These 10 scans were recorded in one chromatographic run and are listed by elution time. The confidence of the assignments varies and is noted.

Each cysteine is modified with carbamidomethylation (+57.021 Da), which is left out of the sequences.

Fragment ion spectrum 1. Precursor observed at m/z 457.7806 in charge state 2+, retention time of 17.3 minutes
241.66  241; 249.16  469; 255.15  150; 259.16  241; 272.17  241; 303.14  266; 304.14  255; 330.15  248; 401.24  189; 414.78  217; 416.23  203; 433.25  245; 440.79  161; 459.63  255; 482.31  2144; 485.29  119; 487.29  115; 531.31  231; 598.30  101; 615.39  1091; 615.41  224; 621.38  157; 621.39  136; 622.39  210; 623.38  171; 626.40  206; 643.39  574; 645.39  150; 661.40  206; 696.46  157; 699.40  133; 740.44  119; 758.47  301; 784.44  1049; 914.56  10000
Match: IYRPIPR (95%)
Annotated peaks:
272.17 → y2
482.31 → y4
241.66 → y4++
401.24 → y6++
433.25 → b3
643.39 → b5
740.44 → b6
255.15 → y2-NH3
621.38 → y5-NH3
784.44 → y6-NH3
416.23 → b3-NH3
249.16 → a2
615.39 → a5
914.56 → p

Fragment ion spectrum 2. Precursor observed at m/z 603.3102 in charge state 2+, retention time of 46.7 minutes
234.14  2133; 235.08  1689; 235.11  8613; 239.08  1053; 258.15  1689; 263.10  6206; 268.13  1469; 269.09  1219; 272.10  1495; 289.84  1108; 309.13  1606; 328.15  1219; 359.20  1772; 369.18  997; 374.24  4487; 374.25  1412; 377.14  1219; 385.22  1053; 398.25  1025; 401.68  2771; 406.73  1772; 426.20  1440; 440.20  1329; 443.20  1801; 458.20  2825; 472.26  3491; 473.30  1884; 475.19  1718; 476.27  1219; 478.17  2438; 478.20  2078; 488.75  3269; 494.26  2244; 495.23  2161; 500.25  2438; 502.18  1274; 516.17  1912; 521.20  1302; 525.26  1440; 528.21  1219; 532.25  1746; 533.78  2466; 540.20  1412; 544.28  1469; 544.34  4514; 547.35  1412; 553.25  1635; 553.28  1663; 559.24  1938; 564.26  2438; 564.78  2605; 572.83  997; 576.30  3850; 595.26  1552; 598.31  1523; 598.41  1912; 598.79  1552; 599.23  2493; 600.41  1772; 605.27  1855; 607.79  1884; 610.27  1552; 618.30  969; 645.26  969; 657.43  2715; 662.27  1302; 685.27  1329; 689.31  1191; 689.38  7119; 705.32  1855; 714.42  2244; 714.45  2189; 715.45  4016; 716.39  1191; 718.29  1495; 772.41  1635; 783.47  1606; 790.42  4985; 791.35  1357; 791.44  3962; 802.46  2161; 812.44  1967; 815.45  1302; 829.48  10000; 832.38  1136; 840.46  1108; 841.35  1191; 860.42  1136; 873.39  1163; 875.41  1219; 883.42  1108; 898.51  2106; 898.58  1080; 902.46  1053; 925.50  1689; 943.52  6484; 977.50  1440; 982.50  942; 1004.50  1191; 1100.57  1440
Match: DFNN(+0.98)GIAVVQK (99%)
Annotated peaks:
374.24 → y3
473.30 → y4
544.34 → y5
657.43 → y6
714.45 → y7
829.48 → y8
943.52 → y9
472.26 → y9++
263.10 → b2
377.14 → b3
662.27 → b6
832.38 → b8
258.15 → y2-NH3
812.44 → y8-NH3
406.73 → y8-NH3++
645.26 → b6-NH3
235.11 → a2

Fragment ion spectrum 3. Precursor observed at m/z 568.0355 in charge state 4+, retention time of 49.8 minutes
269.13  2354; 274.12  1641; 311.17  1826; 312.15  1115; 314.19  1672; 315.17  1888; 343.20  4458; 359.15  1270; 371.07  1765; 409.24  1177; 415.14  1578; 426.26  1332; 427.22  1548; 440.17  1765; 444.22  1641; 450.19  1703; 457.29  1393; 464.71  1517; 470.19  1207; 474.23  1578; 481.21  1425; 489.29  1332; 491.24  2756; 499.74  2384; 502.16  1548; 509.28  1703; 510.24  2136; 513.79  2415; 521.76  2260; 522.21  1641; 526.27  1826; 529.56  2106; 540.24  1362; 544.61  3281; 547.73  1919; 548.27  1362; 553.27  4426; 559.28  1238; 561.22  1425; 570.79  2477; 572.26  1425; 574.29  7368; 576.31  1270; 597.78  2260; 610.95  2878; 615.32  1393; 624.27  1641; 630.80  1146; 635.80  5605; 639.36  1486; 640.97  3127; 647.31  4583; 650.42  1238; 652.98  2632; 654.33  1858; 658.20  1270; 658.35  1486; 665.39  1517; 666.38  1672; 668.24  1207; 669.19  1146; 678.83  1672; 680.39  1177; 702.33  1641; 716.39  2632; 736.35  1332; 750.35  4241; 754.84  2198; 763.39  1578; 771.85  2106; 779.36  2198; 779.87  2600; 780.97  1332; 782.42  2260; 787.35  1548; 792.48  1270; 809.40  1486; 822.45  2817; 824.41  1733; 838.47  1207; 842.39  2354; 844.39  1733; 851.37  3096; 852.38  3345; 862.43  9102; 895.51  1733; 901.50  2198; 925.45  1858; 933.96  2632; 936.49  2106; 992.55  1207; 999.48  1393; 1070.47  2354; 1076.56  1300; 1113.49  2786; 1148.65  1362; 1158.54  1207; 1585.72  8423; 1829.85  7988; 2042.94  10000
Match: LLNVKDN(+0.98)TTGVDHTWNGVER (30%); else LLN(+0.98)VKDNTTGVDHTWNGVER (5%); else another sequence or form (65%)
These differ only in where the modification sits.
Annotated peaks, taking the likeliest candidate:
574.29 → y5
499.74 → y8++
1113.49 → y9
736.35 → y13++
491.24 → y13+++
851.37 → y15++
1829.85 → y16
2042.94 → y18
933.96 → b17++
844.39 → y7-NH3
597.78 → y10-H2O++
665.39 → b6-H2O
666.38 → b6-NH3
925.45 → b17-NH3++

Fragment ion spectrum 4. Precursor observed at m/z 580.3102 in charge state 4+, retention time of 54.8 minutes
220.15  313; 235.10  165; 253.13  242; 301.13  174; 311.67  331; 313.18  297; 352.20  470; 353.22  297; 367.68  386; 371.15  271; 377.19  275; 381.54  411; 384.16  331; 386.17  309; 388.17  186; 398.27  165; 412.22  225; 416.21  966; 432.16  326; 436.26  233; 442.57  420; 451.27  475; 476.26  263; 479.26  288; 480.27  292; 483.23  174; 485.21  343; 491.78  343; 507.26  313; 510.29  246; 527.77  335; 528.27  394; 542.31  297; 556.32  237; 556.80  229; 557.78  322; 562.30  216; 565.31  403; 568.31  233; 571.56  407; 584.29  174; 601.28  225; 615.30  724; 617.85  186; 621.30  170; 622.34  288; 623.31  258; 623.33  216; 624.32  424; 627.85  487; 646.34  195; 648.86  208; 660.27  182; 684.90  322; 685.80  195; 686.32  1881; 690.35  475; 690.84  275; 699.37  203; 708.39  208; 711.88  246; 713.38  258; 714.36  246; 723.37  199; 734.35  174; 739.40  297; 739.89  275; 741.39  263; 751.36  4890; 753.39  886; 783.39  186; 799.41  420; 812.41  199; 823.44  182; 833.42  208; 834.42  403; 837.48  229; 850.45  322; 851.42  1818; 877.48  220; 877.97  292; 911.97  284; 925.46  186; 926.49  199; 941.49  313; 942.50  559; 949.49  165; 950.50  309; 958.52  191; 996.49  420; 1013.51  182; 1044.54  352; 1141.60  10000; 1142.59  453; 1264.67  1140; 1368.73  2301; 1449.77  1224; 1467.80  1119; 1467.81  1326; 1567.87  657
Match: no confident match

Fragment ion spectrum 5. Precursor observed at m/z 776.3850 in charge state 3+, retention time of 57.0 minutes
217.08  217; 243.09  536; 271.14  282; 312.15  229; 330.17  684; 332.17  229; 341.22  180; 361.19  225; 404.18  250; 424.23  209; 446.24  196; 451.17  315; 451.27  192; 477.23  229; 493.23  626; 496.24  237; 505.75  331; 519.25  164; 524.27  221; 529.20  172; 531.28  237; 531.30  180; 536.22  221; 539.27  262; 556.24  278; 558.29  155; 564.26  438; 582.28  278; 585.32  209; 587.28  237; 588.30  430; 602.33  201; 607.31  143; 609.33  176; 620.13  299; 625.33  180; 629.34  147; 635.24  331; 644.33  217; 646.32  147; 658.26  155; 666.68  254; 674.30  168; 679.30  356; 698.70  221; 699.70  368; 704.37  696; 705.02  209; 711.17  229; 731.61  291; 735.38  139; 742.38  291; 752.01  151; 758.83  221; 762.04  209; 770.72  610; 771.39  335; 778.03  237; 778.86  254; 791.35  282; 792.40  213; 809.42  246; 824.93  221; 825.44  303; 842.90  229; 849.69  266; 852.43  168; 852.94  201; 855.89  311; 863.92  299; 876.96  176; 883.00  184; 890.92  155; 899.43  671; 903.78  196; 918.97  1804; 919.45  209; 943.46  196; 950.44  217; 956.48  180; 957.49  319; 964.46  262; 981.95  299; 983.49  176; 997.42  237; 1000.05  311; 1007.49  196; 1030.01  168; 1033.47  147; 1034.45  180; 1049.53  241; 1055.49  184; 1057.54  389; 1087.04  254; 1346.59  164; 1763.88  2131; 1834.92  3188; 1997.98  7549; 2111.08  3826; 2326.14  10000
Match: SEIYAN(+0.98)NTHKIETSITTFEK (80%); else another sequence or form (20%)
Annotated peaks:
524.27 → y4
625.33 → y5
825.44 → y7
824.93 → y14++
1763.88 → y15
1834.92 → y16
1997.98 → y17
2111.08 → y18
217.08 → b2
330.17 → b3
493.23 → b4
564.26 → b5
679.30 → b6
607.31 → y5-H2O
361.19 → y6-NH3++
842.90 → b15-H2O++
770.72 → p-NH3+++
477.23 → int. EIYA

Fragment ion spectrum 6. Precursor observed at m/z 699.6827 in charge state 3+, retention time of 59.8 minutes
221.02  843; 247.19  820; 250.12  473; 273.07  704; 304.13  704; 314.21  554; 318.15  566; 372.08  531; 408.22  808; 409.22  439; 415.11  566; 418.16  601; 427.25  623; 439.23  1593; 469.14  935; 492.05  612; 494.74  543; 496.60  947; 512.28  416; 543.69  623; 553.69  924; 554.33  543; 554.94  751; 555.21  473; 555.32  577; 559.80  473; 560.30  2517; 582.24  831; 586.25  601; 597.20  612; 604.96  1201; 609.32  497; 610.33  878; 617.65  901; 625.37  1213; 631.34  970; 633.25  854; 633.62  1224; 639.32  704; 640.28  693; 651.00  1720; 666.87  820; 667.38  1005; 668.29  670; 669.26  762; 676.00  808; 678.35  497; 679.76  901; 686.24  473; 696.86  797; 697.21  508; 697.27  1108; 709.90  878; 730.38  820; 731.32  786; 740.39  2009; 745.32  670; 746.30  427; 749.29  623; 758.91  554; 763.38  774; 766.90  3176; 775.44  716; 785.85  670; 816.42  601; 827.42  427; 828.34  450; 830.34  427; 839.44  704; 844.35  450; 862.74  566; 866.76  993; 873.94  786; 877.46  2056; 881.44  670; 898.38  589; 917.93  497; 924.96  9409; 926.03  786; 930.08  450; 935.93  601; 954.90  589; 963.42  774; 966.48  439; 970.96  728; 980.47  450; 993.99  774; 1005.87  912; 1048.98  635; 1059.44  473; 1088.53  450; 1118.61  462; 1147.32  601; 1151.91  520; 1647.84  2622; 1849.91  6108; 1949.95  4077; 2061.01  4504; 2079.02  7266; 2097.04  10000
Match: FTSNDDSLVLQHDAGPPGVK (99%)
Annotated peaks:
554.33 → y6
625.37 → y7
740.39 → y8
877.46 → y9
439.23 → y9++
1118.61 → y11
559.80 → y11++
766.90 → y15++
1647.84 → y16
881.44 → y17++
924.96 → y18++
1949.95 → y19
494.74 → y10-NH3++
966.48 → y19-H2O++
318.15 → b3-H2O
917.93 → b18-NH3++
418.16 → int. TSND

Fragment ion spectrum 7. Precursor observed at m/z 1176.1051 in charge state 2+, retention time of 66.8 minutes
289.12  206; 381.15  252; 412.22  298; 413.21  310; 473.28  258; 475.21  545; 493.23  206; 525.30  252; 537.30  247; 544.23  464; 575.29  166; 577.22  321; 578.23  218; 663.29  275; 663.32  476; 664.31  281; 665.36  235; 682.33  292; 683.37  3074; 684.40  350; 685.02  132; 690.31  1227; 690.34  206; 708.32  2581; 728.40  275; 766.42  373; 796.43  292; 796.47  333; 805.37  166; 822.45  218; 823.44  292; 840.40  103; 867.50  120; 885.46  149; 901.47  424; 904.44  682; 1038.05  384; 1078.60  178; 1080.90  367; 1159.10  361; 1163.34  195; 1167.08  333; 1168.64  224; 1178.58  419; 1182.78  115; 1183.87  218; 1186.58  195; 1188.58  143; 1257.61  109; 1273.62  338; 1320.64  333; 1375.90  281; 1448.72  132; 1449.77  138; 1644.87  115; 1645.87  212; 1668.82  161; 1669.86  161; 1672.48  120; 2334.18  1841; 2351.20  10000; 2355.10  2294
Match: N(+0.98)YTIGGTPVPGQSPNAIPNPDLK (85%); else another sequence or form (15%)
Annotated peaks:
683.37 → y6
796.47 → y7
867.50 → y8
1078.60 → y10
822.45 → y16++
901.47 → y18++
493.23 → b4
708.32 → b7
805.37 → b8
904.44 → b9
1186.58 → b12
1273.62 → b13
1668.82 → b17
665.36 → y6-H2O
475.21 → b4-H2O
690.31 → b7-H2O
1167.08 → p-H2O++
2351.20 → p

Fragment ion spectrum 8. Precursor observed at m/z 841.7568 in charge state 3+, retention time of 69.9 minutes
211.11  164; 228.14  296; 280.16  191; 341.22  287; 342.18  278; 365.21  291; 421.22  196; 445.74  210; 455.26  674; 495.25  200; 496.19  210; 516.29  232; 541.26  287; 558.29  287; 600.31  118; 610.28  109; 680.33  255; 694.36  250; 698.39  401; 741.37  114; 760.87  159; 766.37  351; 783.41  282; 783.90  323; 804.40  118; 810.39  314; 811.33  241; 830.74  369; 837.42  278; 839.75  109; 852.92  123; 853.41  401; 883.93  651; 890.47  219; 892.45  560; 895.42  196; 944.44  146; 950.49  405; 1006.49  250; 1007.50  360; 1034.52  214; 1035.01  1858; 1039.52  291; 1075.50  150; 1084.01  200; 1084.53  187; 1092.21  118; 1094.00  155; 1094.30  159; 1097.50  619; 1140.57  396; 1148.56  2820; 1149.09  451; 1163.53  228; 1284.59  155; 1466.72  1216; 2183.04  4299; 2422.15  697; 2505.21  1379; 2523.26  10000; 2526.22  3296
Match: LNLNGDISMVSENKLNSYGIADR (90%)
Annotated peaks:
694.36 → y6
895.42 → y8
1466.72 → y13
783.41 → y14++
892.45 → y16++
1006.49 → y18++
1035.01 → y19++
2183.04 → y20
1148.56 → y21++
228.14 → b2
341.22 → b3
455.26 → b4
883.93 → y16-NH3++
211.11 → b2-NH3
495.25 → b5-NH3
610.28 → b6-NH3
810.39 → b8-NH3
1039.52 → b10-H2O
2523.26 → p
342.18 → int. NLN
783.90 → y14++ isotope

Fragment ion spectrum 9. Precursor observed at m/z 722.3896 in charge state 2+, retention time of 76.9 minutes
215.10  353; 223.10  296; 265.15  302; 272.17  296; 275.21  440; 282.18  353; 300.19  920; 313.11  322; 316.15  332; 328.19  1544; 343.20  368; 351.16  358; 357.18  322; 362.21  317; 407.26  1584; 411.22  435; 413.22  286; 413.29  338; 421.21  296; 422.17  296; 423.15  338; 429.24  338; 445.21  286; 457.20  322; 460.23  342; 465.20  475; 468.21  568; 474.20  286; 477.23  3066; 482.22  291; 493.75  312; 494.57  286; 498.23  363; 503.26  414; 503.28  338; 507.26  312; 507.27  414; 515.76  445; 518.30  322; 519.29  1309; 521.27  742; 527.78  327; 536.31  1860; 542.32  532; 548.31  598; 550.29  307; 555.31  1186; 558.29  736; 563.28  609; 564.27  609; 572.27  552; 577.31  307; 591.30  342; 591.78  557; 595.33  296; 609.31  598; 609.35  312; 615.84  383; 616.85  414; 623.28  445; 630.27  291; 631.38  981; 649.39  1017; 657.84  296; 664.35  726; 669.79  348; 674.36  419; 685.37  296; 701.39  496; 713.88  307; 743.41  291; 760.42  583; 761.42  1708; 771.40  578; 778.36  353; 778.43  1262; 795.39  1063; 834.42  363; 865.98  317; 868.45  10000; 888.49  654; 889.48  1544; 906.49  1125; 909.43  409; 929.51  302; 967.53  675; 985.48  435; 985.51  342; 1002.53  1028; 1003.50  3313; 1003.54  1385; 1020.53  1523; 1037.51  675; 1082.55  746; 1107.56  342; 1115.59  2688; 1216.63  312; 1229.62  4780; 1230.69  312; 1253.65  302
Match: VDLLN(-17.03)QEIEFLK (35%); else another sequence or form (65%)
Annotated peaks:
407.26 → y3
536.31 → y4
649.39 → y5
778.43 → y6
906.49 → y7
1003.50 → y8
215.10 → b2
328.19 → b3
795.39 → b7
1037.51 → b9
518.30 → y4-H2O
631.38 → y5-H2O
760.42 → y6-H2O
761.42 → y6-NH3
888.49 → y7-H2O
889.48 → y7-NH3
985.51 → y8-H2O
493.75 → y8-NH3++
550.29 → y9-NH3++
664.35 → y11-NH3++
521.27 → b5-NH3
778.36 → b7-NH3
300.19 → a3
713.88 → p-NH3++
468.21 → int. LN(-17.03)QE

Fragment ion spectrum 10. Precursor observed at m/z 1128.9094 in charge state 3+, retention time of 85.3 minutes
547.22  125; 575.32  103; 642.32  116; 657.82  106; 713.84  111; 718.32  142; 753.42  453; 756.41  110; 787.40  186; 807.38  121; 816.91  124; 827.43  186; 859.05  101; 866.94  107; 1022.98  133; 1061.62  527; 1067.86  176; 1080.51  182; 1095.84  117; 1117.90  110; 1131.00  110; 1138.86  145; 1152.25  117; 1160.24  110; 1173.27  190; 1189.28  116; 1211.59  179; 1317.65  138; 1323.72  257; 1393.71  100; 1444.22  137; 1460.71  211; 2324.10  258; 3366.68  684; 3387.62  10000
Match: EIN(+0.98)NLGTINQSFQLGTGSWDFPLVTEYVIK (25%); else EINN(+0.98)LGTINQSFQLGTGSWDFPLVTEYVIK (25%); else another sequence or form (50%)
These differ only in where the modification sits.
Annotated peaks, taking the likeliest candidate:
1061.62 → y9
1323.72 → y11
827.43 → y14++
642.32 → b6
1460.71 → b13
2324.10 → b21

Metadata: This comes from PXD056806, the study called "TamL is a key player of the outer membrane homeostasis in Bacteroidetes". Derived from Flavobacterium johnsoniae. The proteins underwent trypsin digestion. MS instrument: timsTOF Pro.